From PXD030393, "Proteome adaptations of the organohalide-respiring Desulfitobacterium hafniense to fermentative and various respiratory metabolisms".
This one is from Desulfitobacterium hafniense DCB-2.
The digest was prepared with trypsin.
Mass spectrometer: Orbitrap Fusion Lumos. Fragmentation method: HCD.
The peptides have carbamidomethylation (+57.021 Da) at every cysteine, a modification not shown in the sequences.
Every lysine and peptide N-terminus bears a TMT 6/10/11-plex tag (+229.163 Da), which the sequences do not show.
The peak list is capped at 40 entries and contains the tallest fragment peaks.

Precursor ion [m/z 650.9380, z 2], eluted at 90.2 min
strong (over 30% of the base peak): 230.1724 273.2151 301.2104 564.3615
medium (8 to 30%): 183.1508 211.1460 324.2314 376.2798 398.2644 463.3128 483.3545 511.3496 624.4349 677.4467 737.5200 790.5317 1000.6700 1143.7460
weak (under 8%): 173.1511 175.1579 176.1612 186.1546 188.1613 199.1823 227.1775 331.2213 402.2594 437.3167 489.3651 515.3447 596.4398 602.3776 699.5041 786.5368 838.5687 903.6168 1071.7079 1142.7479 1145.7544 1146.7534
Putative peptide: APILLTSK
Certainty: almost certain, 99%
Formula: C55[13C]8H111N11[15N]2O15
Mass error: +6.4 ppm
Neutral mass: 1299.861 Da
Peak identities: 376.2798 y1+ +K | 463.3128 y2+ +S | 564.3615 y3+ +T | 677.4467 y4+ +L | 790.5317 y5+ +L | 903.6168 y6+ +I | 1000.6700 y7+ +P | 301.2104 b1+ +A | 398.2644 b2+ +P | 511.3496 b3+ +I | 624.4349 b4+ +L | 737.5200 b5+ +L | 838.5687 b6+ +T | 273.2151 a1+ | 483.3545 a3+ | 596.4398 a4+ | 183.1508 internal PI-CO | 199.1823 internal IL-CO | 211.1460 internal PI | 227.1775 internal IL | 324.2314 internal PIL | 437.3167 internal PILL | 230.1724 intact tag